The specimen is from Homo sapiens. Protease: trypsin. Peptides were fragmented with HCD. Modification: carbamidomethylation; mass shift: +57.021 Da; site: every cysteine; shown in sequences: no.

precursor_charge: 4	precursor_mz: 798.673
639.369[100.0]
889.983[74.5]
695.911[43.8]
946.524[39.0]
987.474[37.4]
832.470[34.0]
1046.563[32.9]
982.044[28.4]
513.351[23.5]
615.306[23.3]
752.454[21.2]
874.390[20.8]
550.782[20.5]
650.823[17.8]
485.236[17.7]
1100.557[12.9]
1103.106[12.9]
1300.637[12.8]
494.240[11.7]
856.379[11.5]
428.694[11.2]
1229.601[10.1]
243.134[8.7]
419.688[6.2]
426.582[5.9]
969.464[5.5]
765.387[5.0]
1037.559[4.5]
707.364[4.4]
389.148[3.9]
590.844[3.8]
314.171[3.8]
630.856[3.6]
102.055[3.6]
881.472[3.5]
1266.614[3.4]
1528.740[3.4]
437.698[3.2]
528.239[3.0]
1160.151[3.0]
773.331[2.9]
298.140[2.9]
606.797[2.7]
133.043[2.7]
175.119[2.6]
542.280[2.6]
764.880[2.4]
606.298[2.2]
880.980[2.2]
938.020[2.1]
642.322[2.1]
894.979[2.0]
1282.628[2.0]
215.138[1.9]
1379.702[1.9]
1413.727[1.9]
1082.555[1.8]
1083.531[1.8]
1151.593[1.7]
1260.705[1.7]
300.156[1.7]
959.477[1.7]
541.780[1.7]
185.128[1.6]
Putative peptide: (+42.01)-KDGNASGTTLLEALDCILPPTRPTDKPLR
Chance of being right: 99%
Also possible: none close
Elemental formula: C137H231N39O46S | Calculated mass: 3190.6656 Da | Intensity explained: 95% | Backbone bonds with an ion: 15 of 28 | Observed mass: 3190.663 Da | Residues whose order the peaks leave open: K1-A5, S6-G7, P20-D25, K26-L28
Fragment assignments: 102.055 immonium E, 133.043 immonium C(cam), 175.119 y1, 185.128 internal AL, 215.138 internal TL, 243.134 internal LE, 300.156 internal ALD, 314.171 internal LEA, 389.148 internal LDC, 426.582 y11 3+, 428.694 b9-H2O 2+, 437.698 b9 2+, 485.236 b10-H2O 2+, 494.240 b10 2+, 513.351 y4, 528.239 b5, 541.780 b11-H2O 2+, 550.782 b11 2+, 590.844 y10 2+, 606.298 b12-H2O 2+, 606.797 b12-NH3 2+, 615.306 b12 2+, 630.856 y11-NH3 2+, 639.369 y11 2+, 650.823 b13 2+, 695.911 y12 2+, 707.364 b14 2+, 752.454 y13 2+, 764.880 b15 2+, 832.470 y14 2+, 856.379 b9-H2O, 874.390 b9, 880.980 y15-H2O 2+, 881.472 y15-NH3 2+, 889.983 y15 2+, 938.020 y16-NH3 2+, 946.524 y16 2+, 959.477 a10, 969.464 b10-H2O, 982.044 y17 2+, 987.474 b10, 1037.559 y18-H2O 2+, 1046.563 y18 2+, 1082.555 b11-H2O, 1083.531 b11-NH3, 1100.557 b11, 1103.106 y19 2+, 1229.601 b12, 1260.705 y22 2+, 1282.628 b13-H2O, 1300.637 b13, 1413.727 b14, 1528.740 b15